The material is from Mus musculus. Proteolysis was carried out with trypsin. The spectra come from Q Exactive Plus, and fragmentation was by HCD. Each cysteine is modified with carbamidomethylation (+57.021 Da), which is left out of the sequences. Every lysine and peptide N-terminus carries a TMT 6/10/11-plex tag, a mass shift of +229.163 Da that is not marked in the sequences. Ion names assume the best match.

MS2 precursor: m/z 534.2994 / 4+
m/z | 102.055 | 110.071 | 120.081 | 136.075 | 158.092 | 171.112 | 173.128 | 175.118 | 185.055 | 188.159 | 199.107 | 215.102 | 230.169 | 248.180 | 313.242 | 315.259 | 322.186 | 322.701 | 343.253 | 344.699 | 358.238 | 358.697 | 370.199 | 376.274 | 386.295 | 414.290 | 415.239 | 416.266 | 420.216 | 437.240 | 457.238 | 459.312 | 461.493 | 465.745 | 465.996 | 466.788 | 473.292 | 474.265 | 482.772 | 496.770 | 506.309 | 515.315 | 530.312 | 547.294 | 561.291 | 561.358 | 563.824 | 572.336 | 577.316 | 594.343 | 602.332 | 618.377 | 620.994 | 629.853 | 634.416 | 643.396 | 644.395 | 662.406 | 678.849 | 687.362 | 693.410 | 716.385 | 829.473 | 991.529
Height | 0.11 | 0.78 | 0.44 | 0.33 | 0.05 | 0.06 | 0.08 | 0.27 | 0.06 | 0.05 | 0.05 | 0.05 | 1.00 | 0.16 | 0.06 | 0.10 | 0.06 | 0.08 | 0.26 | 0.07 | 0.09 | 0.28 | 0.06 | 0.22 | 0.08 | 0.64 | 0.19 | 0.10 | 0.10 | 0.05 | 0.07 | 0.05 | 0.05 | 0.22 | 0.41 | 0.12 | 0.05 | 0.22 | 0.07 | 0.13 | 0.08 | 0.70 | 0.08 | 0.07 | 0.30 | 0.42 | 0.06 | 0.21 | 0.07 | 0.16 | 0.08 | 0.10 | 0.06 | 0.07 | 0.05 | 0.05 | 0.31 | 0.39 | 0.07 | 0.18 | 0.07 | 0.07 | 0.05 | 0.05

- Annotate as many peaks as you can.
  y1 at 175.118; y4 at 474.265; y5^2+ at 416.266; y6^2+ at 466.788; y7^2+ at 515.315; y8^2+ at 572.336; y9^2+ at 629.853; y10^2+ at 687.362; b1 at 343.253; b2 at 414.290; b3 at 561.358; b4 at 662.406; b7 at 991.529; y1-NH3 at 158.092; y4-NH3 at 457.238; y7-H2O^2+ at 506.309; y8-NH3^2+ at 563.824; y10-NH3^2+ at 678.849; b4-H2O at 644.395; a1 at 315.259; a2 at 386.295; internal PT-CO at 171.112; internal PT at 199.107; internal VD at 215.102; internal TK at 459.312; imm(F) at 120.081; intact tag at 230.169

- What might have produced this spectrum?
  LAFTVDDNPTKPTTR
ID confidence: 99%

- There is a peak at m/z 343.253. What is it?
  Peak at m/z 343.253, assigned b1: the first residue (L), charge 1+.

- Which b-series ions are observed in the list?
  b1, b2, b3, b4 and b7.